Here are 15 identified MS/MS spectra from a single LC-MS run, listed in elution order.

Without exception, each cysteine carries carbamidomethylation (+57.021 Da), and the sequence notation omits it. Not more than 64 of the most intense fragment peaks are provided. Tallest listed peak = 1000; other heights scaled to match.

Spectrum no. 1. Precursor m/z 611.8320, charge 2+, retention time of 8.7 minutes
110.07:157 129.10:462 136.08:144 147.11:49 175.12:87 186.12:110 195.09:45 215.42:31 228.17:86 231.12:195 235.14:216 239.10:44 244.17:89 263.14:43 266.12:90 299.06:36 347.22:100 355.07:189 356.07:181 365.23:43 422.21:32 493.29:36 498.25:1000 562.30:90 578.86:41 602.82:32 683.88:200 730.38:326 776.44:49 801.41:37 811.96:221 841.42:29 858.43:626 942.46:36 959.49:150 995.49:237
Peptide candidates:
1. VKHGAPEETVR	0.99
Calculated mass: 1221.6466 Da | Mass error: +2.3 ppm | Intensity explained: 54% | Measured neutral mass: 1221.649 Da
Peak assignments: y1 = 175.12, y6 = 730.38, y7 = 801.41, y8 = 858.43, y9 = 995.49, y9++ = 498.25, y10++ = 562.30, b2 = 228.17, b3 = 365.23, b5 = 493.29, b3-H2O = 347.22, prec-H2O++ = 602.82, HG internal = 195.09, HGA internal = 266.12, imm. H = 110.07

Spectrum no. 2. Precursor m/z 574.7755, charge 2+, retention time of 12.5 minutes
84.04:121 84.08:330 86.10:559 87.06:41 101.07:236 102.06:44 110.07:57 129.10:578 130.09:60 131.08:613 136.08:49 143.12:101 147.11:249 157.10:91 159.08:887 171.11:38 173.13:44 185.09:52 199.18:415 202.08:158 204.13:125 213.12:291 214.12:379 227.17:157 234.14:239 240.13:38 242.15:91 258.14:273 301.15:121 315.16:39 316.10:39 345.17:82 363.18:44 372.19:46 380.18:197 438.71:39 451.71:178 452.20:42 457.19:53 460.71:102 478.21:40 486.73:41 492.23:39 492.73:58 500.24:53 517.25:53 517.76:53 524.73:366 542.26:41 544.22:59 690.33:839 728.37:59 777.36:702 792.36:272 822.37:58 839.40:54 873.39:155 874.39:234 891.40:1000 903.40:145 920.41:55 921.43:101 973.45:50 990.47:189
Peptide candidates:
1. SAVNSPTEESK	0.99
Calculated mass: 1147.5357 Da | Mass error: +0.7 ppm | Intensity explained: 66% | Measured neutral mass: 1147.536 Da
Peak assignments: y1 = 147.11, y2 = 234.14, y3 = 363.18, y4 = 492.23, y6 = 690.33, y7 = 777.36, y8 = 891.40, y9 = 990.47, b2 = 159.08, b3 = 258.14, b4 = 372.19, y1-H2O = 129.10, y1-NH3 = 130.09, y3-H2O = 345.17, y7-H2O++ = 380.18, y8-H2O = 873.39, y9-NH3 = 973.45, y9-H2O++ = 486.73, b3-H2O = 240.13, a2 = 131.08, AV-CO internal = 143.12, SP-CO internal = 157.10, AV internal = 171.11, SP internal = 185.09, NS internal = 202.08, VN internal = 214.12, VNS internal = 301.15, PTEE internal = 457.19, PTEES internal = 544.22, imm. E-H2O = 84.04, imm. K-NH3 = 84.08, imm. N = 87.06, imm. E = 102.06

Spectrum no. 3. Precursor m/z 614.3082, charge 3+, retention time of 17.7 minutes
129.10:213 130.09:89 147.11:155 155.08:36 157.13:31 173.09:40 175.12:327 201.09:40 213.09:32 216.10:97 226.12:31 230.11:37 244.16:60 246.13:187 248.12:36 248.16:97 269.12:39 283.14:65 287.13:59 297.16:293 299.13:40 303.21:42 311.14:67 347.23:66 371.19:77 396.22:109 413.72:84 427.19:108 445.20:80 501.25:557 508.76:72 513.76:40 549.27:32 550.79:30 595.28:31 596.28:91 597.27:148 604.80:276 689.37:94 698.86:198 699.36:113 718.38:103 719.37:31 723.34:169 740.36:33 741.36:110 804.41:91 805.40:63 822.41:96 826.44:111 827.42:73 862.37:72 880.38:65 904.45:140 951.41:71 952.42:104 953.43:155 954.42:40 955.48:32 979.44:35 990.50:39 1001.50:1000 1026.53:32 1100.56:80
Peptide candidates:
1. QTSQPAQVPGESAQEKR	0.99
Calculated mass: 1839.9075 Da | Mass error: -2.6 ppm | Intensity explained: 54% | Measured neutral mass: 1839.903 Da
Peak assignments: y1 = 175.12, y2 = 303.21, y6 = 718.38, y8 = 904.45, y9 = 1001.50, y9++ = 501.25, y10 = 1100.56, y10++ = 550.79, y13++ = 698.86, b2 = 230.11, b4 = 445.20, b7 = 741.36, b2-NH3 = 213.09, b3-H2O = 299.13, b4-H2O = 427.19, b6-H2O = 595.28, b7-H2O = 723.34, b8-H2O = 822.41, PG internal = 155.08, SQ internal = 216.10, QP internal = 226.12, SAQ-H2O internal = 269.12, SAQ internal = 287.13, QPA internal = 297.16, PAQV internal = 396.22

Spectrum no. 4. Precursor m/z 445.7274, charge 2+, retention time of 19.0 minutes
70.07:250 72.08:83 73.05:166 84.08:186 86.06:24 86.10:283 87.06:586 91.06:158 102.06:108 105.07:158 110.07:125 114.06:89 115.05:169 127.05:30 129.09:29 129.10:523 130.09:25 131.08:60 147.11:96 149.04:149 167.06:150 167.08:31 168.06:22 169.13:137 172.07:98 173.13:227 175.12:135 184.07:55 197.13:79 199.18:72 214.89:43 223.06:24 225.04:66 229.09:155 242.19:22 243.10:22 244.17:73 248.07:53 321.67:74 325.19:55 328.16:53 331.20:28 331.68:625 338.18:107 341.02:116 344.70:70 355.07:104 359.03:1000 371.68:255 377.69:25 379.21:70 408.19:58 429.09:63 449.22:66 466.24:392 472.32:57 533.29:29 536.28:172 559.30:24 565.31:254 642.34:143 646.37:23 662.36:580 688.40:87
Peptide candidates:
1. GGNPVQYR	0.99
Calculated mass: 889.4406 Da | Mass error: -0.4 ppm | Intensity explained: 38% | Measured neutral mass: 889.440 Da
Peak assignments: y1 = 175.12, y2 = 338.18, y3 = 466.24, y4 = 565.31, y5 = 662.36, y5++ = 331.68, b2 = 115.05, b3 = 229.09, y3-NH3 = 449.22, b5-NH3 = 408.19, a2 = 87.06, PVQ internal = 325.19, imm. P = 70.07, imm. V = 72.08

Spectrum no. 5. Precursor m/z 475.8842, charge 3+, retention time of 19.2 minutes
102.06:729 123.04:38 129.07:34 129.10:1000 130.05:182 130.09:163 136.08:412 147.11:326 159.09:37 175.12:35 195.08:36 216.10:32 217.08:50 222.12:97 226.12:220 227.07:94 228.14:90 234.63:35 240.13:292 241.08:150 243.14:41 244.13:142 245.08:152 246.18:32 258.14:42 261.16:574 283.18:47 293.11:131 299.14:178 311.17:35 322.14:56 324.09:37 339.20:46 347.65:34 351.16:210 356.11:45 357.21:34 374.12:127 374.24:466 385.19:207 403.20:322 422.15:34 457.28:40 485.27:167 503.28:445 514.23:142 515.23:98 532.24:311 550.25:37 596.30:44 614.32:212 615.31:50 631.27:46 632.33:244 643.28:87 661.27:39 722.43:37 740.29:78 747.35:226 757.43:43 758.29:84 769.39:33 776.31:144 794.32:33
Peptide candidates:
1. EKYEEDEELNK	0.99
Calculated mass: 1424.6307 Da | Mass error: +0.0 ppm | Intensity explained: 74% | Measured neutral mass: 1424.631 Da
Peak assignments: y1 = 147.11, y2 = 261.16, y3 = 374.24, y4 = 503.28, y5 = 632.33, y6 = 747.35, b2 = 258.14, b4 = 550.25, b6 = 794.32, y1-H2O = 129.10, y1-NH3 = 130.09, y2-H2O = 243.14, y2-NH3 = 244.13, y3-NH3 = 357.21, y4-H2O = 485.27, y5-H2O = 614.32, b2-H2O = 240.13, b3-H2O = 403.20, b4-H2O = 532.24, b5-H2O = 661.27, b6-H2O = 776.31, b10-H2O++ = 631.27, a1 = 102.06, ED-CO internal = 217.08, ED-H2O internal = 227.07, LN internal = 228.14, ED internal = 245.08, YE internal = 293.11, EED internal = 374.12, YEE internal = 422.15, imm. Y = 136.08

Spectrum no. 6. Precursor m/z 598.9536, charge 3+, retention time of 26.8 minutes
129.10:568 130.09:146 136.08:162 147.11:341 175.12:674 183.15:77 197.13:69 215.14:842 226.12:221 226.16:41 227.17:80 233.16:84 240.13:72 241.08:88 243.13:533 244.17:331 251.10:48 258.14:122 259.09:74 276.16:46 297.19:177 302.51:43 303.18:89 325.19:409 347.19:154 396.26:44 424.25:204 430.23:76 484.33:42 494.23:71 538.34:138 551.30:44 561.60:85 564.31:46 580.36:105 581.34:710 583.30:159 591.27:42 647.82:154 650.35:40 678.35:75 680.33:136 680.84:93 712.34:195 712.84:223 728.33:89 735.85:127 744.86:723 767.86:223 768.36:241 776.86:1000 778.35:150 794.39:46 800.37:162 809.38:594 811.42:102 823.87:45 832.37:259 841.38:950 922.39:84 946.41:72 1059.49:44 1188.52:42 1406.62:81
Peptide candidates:
1. IEEEEERTTALM(+15.99)AEK	0.99
Calculated mass: 1793.8353 Da | Mass error: +2.0 ppm | Intensity explained: 60% | Measured neutral mass: 1793.839 Da
Peak assignments: y1 = 147.11, y2 = 276.16, y3 = 347.19, y4 = 494.23, y6 = 678.35, y10++ = 583.30, y11++ = 647.82, y12++ = 712.34, y13++ = 776.86, y14++ = 841.38, b2 = 243.13, y1-H2O = 129.10, y1-NH3 = 130.09, y2-H2O = 258.14, y4-CH4SO = 430.23, y10-CH4SO++ = 551.30, y13-CH4SO++ = 744.86, y13-H2O++ = 767.86, y14-CH4SO++ = 809.38, y14-H2O++ = 832.37, a2 = 215.14, EE-H2O internal = 241.08, EE internal = 259.09, y12++ isotope = 712.84, y13-H2O++ isotope = 768.36

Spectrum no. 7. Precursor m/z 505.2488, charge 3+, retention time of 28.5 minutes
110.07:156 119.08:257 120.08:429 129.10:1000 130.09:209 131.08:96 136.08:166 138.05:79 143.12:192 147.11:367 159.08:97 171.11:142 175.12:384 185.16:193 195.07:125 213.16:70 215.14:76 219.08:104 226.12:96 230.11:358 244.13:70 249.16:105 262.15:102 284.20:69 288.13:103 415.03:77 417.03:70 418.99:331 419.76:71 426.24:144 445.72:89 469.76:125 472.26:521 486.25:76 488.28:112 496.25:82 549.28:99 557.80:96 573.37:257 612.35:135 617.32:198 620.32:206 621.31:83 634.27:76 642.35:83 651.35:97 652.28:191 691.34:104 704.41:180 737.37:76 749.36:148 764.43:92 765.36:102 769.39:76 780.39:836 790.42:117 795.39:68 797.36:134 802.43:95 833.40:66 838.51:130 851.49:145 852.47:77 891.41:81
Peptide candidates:
1. YRGMGSIEAMDRK	0.90
Calculated mass: 1512.7177 Da | Mass error: +4.5 ppm | Intensity explained: 24% | Measured neutral mass: 1512.725 Da
Peak assignments: y1 = 147.11, y4 = 549.28, y5 = 620.32, y6 = 749.36, b6 = 652.28, b7 = 765.36, y1-H2O = 129.10, y1-NH3 = 130.09, b6-H2O = 634.27, a7 = 737.37, imm. Y = 136.08

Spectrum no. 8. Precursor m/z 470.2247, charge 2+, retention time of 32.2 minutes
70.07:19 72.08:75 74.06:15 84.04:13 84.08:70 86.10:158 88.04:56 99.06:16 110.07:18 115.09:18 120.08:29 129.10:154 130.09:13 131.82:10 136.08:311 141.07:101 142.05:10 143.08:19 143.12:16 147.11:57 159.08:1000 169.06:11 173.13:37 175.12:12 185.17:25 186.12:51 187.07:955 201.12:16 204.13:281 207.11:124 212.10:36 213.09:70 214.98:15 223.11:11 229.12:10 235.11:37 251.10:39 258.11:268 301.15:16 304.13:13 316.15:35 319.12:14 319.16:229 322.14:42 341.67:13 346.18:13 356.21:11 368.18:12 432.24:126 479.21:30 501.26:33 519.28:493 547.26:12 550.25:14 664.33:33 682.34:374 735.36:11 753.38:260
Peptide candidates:
1. DAAYSLDGK	0.99
Calculated mass: 938.4345 Da | Mass error: +0.3 ppm | Intensity explained: 91% | Measured neutral mass: 938.435 Da
Peak assignments: y1 = 147.11, y2 = 204.13, y3 = 319.16, y4 = 432.24, y5 = 519.28, y6 = 682.34, y6++ = 341.67, y7 = 753.38, b2 = 187.07, b3 = 258.11, y1-H2O = 129.10, y1-NH3 = 130.09, y2-H2O = 186.12, y3-H2O = 301.15, y5-H2O = 501.26, y6-H2O = 664.33, y7-H2O++ = 368.18, b2-H2O = 169.06, a1 = 88.04, a2 = 159.08, AA-CO internal = 115.09, AA internal = 143.08, SL-CO internal = 173.13, SL internal = 201.12, AY-CO internal = 207.11, YS-CO internal = 223.11, LD internal = 229.12, AY internal = 235.11, YS internal = 251.10, AYS-H2O internal = 304.13, SLD internal = 316.15, AYS internal = 322.14, YSLD internal = 479.21, imm. K-NH3 = 84.08, imm. L/I = 86.10, imm. Y = 136.08

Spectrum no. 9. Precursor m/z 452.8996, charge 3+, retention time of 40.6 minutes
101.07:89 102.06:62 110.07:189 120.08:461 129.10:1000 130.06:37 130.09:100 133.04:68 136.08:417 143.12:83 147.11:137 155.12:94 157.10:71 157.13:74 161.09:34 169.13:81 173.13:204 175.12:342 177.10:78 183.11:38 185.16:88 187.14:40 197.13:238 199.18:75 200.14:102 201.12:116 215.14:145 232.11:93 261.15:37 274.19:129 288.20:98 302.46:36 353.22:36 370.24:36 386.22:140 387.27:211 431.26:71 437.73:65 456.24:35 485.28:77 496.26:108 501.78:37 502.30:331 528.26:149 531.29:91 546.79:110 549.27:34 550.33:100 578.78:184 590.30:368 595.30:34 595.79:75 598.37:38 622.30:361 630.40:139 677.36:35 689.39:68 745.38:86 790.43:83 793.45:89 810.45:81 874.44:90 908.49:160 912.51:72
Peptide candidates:
1. LSTM(+15.99)DYKDIVR	0.99
Calculated mass: 1355.6755 Da | Mass error: +1.1 ppm | Intensity explained: 41% | Measured neutral mass: 1355.677 Da
Peak assignments: y1 = 175.12, y2 = 274.19, y3 = 387.27, y4 = 502.30, y5 = 630.40, y6 = 793.45, y7 = 908.49, y8++ = 528.26, y9++ = 578.78, y10++ = 622.30, b2 = 201.12, y3-NH3 = 370.24, y8-CH4SO++ = 496.26, y9-CH4SO++ = 546.79, y10-CH4SO++ = 590.30, b2-H2O = 183.11, a2 = 173.13, imm. Y = 136.08

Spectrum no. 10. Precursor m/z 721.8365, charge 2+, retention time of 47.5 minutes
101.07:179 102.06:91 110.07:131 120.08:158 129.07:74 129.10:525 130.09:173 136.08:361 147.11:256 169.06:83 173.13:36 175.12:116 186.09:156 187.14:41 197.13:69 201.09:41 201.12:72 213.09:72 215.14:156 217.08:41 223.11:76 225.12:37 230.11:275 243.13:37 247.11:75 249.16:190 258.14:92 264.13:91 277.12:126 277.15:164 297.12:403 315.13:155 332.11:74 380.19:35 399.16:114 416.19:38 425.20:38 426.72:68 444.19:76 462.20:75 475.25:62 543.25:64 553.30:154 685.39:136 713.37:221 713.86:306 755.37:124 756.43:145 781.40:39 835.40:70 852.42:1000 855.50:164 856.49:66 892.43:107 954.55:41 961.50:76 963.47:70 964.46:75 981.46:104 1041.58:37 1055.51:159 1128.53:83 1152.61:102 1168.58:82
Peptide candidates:
1. EGQFEPPANYYK	0.90
Calculated mass: 1441.6514 Da | Mass error: +4.9 ppm | Intensity explained: 49% | Measured neutral mass: 1441.658 Da
Peak assignments: y1 = 147.11, y6 = 755.37, y7 = 852.42, y7++ = 426.72, y8 = 981.46, y9 = 1128.53, b3 = 315.13, b4 = 462.20, y1-H2O = 129.10, y1-NH3 = 130.09, y7-NH3 = 835.40, y8-H2O = 963.47, b2-H2O = 169.06, b3-H2O = 297.12, b4-H2O = 444.19, a1 = 102.06, PPAN internal = 380.19, imm. Q = 101.07, imm. F = 120.08, imm. Y = 136.08, y8-H2O isotope = 964.46
Another precursor seems to contribute: SEDASVVAPIEQAK/2 at m/z 722.37, with b2 = 217.08, b3 = 332.11, y4 = 475.25, y6 = 685.39, y8 = 855.50

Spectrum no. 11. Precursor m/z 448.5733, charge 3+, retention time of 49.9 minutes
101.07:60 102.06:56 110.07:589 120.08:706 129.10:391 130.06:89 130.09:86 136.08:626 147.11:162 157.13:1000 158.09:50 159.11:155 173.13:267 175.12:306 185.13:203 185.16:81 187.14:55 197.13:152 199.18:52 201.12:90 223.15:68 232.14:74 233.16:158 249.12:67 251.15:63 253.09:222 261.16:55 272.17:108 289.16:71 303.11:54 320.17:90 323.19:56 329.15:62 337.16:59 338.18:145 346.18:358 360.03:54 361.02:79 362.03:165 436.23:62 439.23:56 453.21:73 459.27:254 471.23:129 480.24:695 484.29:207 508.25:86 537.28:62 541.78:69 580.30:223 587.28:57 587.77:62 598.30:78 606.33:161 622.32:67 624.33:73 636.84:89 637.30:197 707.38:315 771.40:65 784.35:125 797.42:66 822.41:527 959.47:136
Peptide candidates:
1. ALSLHDTFINGR	0.99
Calculated mass: 1342.6993 Da | Mass error: -0.9 ppm | Intensity explained: 65% | Measured neutral mass: 1342.698 Da
Peak assignments: y1 = 175.12, y2 = 232.14, y3 = 346.18, y4 = 459.27, y5 = 606.33, y6 = 707.38, y7 = 822.41, y8 = 959.47, y8++ = 480.24, y10++ = 580.30, y11++ = 636.84, b2 = 185.13, y1-NH3 = 158.09, y3-NH3 = 329.15, y8-H2O++ = 471.23, a2 = 157.13, LS-CO internal = 173.13, LS internal = 201.12, LH-CO internal = 223.15, FI-CO internal = 233.16, TF internal = 249.12, LH internal = 251.15, HD internal = 253.09, FI internal = 261.16, SLH-H2O internal = 320.17, SLH internal = 338.18, SLHD internal = 453.21, imm. H = 110.07, imm. F = 120.08

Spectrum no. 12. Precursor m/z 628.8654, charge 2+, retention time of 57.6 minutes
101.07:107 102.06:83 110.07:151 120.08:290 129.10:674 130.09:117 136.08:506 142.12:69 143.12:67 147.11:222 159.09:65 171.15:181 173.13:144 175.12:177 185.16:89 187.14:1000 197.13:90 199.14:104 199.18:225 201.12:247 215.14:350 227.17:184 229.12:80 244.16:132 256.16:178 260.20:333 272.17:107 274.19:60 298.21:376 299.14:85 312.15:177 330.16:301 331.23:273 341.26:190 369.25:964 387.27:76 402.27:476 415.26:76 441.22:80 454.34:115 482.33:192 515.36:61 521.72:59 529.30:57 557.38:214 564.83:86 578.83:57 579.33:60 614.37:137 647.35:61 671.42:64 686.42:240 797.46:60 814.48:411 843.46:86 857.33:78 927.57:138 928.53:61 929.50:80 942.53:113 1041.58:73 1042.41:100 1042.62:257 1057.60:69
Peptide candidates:
1. LTDIQEGIIVR	0.99
Calculated mass: 1255.7136 Da | Mass error: +2.1 ppm | Intensity explained: 29% | Measured neutral mass: 1255.716 Da
Peak assignments: y1 = 175.12, y2 = 274.19, y3 = 387.27, y5 = 557.38, y6 = 686.42, y7 = 814.48, y8 = 927.57, b2 = 215.14, b3 = 330.16, y7-NH3 = 797.46, b2-H2O = 197.13, b3-H2O = 312.15, a2 = 187.14, imm. Q = 101.07, imm. E = 102.06

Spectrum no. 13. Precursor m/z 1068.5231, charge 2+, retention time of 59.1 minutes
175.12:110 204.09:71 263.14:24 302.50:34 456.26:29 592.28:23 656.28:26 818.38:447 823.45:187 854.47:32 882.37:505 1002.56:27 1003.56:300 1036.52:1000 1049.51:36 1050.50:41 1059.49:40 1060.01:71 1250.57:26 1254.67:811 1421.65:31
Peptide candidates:
1. AIRDGVIEATLDPENGYM(+15.99)R	0.90
Calculated mass: 2135.0317 Da | Mass error: -0.0 ppm | Intensity explained: 78% | Measured neutral mass: 2135.032 Da
Peak assignments: y1 = 175.12, y5 = 656.28, y7 = 882.37, b4 = 456.26, b8 = 854.47, b12 = 1254.67, y7-CH4SO = 818.38, prec-CH4SO++ = 1036.52, prec-NH3++ = 1060.01

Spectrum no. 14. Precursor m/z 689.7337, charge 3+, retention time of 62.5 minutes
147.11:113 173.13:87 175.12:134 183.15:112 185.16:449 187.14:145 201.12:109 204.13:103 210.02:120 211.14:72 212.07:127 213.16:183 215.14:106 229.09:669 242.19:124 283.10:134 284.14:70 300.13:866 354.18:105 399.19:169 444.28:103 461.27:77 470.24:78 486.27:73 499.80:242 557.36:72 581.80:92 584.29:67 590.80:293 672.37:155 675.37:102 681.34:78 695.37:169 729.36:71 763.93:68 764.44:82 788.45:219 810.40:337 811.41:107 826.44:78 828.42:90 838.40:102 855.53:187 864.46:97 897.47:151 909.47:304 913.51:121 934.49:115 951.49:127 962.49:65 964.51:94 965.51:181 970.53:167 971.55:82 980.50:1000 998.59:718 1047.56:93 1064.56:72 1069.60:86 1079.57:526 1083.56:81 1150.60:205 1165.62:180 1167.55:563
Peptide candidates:
1. IKPTTPFGQVPILEVDGKK	0.90
Calculated mass: 2066.1776 Da | Mass error: +0.8 ppm | Intensity explained: 17% | Measured neutral mass: 2066.179 Da
Peak assignments: y1 = 147.11, y6 = 675.37, y7 = 788.45, y9 = 998.59, y9++ = 499.80, y14++ = 763.93, y17++ = 913.51, b2 = 242.19, b9 = 970.53, b10 = 1069.60, y14++ isotope = 764.44

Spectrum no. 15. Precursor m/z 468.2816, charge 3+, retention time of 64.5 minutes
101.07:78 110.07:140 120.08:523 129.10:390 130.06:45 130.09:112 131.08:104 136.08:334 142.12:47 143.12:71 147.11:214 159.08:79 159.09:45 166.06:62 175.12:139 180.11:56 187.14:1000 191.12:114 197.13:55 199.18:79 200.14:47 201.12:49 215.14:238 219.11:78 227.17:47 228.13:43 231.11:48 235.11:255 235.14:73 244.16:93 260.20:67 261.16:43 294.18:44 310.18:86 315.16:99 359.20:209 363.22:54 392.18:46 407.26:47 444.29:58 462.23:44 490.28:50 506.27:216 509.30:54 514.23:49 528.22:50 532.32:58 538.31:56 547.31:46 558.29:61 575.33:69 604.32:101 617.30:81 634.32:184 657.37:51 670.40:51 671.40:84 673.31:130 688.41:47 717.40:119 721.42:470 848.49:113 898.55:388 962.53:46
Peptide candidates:
1. ITILNPLKSEFK	0.99
Calculated mass: 1401.8232 Da | Mass error: -0.1 ppm | Intensity explained: 35% | Measured neutral mass: 1401.823 Da
Peak assignments: y1 = 147.11, y2 = 294.18, y7 = 848.49, y8 = 962.53, y9++ = 538.31, b2 = 215.14, y1-H2O = 129.10, y1-NH3 = 130.09, b2-H2O = 197.13, a2 = 187.14, imm. F = 120.08

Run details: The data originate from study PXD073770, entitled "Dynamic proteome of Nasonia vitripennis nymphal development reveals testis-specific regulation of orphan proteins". The sample comes from Nasonia vitripennis. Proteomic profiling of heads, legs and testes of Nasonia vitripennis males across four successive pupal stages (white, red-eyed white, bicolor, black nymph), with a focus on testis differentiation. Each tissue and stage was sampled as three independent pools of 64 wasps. Cleaved with trypsin. Instrument | Q Exactive HF.